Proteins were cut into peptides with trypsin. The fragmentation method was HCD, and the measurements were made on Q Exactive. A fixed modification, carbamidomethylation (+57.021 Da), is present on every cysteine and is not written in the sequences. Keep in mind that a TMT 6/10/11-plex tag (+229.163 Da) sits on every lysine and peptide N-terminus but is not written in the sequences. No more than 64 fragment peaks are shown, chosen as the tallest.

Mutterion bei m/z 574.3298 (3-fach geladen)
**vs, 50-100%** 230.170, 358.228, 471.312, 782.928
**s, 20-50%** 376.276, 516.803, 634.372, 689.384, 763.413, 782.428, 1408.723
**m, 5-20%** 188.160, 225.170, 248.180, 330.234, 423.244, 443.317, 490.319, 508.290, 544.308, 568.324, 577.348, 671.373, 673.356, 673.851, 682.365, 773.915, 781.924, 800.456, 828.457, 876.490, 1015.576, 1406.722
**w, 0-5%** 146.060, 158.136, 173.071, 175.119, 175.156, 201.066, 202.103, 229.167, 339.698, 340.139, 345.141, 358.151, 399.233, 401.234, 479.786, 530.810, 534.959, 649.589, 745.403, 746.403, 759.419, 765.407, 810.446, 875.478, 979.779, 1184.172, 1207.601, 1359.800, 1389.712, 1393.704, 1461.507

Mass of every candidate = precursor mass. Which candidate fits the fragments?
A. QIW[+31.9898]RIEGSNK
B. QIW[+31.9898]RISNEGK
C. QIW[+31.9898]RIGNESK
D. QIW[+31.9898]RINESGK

QIW[+31.9898]RIEGSNK (A).

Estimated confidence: 90%
Peak labels: y1 at 376.276, y2 at 490.319, y3 at 577.348, y4 at 634.372, y5 at 763.413, y6 at 876.490, y7++ at 516.803, b1 at 358.228, b2 at 471.312, b3 at 689.384, b4++ at 423.244, b5++ at 479.786, b6++ at 544.308, b9++ at 673.356, y5-H2O at 745.403, y7-NH3 at 1015.576, y7-NH3++ at 508.290, b3-H2O at 671.373, b4-NH3 at 828.457, a1 at 330.234, a2 at 443.317, p-H2O+++ at 568.324, int(RIE) at 399.233, cleaved tag at 230.170